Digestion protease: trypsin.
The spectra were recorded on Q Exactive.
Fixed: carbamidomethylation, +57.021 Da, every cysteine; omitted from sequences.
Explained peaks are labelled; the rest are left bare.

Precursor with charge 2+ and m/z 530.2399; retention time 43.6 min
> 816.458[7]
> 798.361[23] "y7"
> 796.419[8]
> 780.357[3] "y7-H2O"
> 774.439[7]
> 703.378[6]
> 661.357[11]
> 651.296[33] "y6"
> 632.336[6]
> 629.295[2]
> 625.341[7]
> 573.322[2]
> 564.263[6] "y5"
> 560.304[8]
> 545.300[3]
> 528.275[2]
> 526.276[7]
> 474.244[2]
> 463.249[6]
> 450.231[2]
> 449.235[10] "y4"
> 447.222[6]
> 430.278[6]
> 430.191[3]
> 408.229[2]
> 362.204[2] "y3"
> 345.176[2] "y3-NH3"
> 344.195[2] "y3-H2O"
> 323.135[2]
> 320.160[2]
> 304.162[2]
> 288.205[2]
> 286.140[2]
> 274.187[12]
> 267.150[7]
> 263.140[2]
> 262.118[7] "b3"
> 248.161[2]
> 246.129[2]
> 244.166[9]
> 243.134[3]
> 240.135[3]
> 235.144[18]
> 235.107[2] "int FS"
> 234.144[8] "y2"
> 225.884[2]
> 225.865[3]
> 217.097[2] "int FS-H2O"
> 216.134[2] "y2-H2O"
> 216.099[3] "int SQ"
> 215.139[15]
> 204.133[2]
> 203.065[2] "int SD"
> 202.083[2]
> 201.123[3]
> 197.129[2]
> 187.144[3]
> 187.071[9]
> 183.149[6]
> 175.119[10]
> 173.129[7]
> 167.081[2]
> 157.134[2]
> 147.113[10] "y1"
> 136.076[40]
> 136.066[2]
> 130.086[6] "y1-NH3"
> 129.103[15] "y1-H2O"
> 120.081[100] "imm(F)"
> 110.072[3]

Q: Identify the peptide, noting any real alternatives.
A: GGFFSDSQSK
Estimated confidence: 0.99

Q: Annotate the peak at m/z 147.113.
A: The peak at m/z 147.113 comes from y1, that is, the last residue (K), charge 1+.

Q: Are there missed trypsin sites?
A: No missed sites.

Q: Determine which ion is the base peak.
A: m/z: 120.081 | Ion: imm(F) | Description: the immonium ion of phenylalanine